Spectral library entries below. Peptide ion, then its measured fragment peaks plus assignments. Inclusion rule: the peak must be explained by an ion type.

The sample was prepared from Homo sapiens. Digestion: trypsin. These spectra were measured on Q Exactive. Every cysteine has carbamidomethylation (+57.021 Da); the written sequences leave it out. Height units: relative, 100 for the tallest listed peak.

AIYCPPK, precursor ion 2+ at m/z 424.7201
• 341.218 / 100 <y(3)+>
• 157.133 / 62 <a(2)+>
• 244.165 / 23 <y(2)+>
• 664.310 / 19 <y(5)+>
• 136.076 / 17 <imm Y>
• 501.246 / 12 <y(4)+>
• 147.112 / 10 <y(1)+>
• 129.102 / 10 <y(1)-H2O+>
• 324.101 / 8 <internal-YC>
• 185.128 / 7 <b(2)+>
• 323.208 / 5 <y(3)-H2O+>
• 226.155 / 3 <y(2)-H2O+>
• 195.113 / 1 <internal-PP>
Match probability: 0.99

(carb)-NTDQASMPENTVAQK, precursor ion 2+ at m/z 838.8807
• 886.462 / 100 <y(8)+>
• 1104.536 / 31 <y(10)+>
• 573.227 / 24 <b(5)+>
• 346.208 / 23 <y(3)+>
• 484.177 / 20 <b(4)-H2O+>
• 345.138 / 18 <internal-TDQ>
• 1175.572 / 16 <y(11)+>
• 356.119 / 13 <b(3)-H2O+>
• 502.188 / 12 <b(4)+>
• 216.097 / 11 <internal-NT>
• 642.249 / 11 <b(6)-H2O+>
• 341.145 / 10 <internal-PEN>
• 158.056 / 9 <b(1)+>
• 147.113 / 7 <y(1)+>
• 259.103 / 7 <b(2)+>
• 445.277 / 7 <y(4)+>
• 244.092 / 6 <internal-DQ>
• 275.169 / 6 <y(2)+>
• 327.129 / 6 <internal-TDQ-H2O>
• 200.102 / 3 <internal-QA>
Match probability: 0.85

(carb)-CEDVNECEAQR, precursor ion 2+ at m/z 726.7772
• 906.371 / 100 <y(7)+>
• 204.044 / 71 <b(1)+>
• 176.049 / 38 <a(1)+>
• 1249.512 / 38 <y(10)+>
• 663.286 / 35 <y(5)+>
• 1120.463 / 30 <y(9)+>
• 133.043 / 29 <imm C(cam)>
• 1005.437 / 28 <y(8)+>
• 792.331 / 28 <y(6)+>
• 448.113 / 24 <b(3)+>
• 175.119 / 22 <y(1)+>
• 889.344 / 18 <y(7)-NH3+>
• 374.214 / 18 <y(3)+>
• 290.080 / 9 <internal-EC>
• 303.176 / 8 <y(2)+>
• 503.259 / 8 <y(4)+>
• 333.085 / 5 <b(2)+>
• 262.085 / 3 <internal-EC-CO>
• 286.149 / 2 <y(2)-NH3+>
• 361.117 / 2 <internal-CEA>
Match probability: 0.90

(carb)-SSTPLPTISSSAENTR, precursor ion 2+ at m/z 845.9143
• 1162.567 / 100 <y(11)+>
• 1372.698 / 38 <y(13)+>
• 851.383 / 38 <y(8)+>
• 301.114 / 22 <b(3)-H2O+>
• 581.787 / 21 <y(11)++>
• 964.467 / 14 <y(9)+>
• 183.149 / 13 <internal-PL-CO>
• 764.347 / 11 <y(7)+>
• 398.166 / 9 <b(4)-H2O+>
• 294.181 / 7 <internal-TPL-H2O>
• 131.045 / 6 <b(1)+>
• 211.143 / 6 <internal-PL>
• 199.107 / 6 <internal-TP>
• 319.125 / 6 <b(3)+>
• 390.208 / 5 <y(3)+>
• 175.118 / 5 <y(1)+>
• 312.190 / 2 <internal-TPL>
• 200.066 / 2 <b(2)-H2O+>
• 158.091 / 1 <y(1)-NH3+>
Match probability: 0.90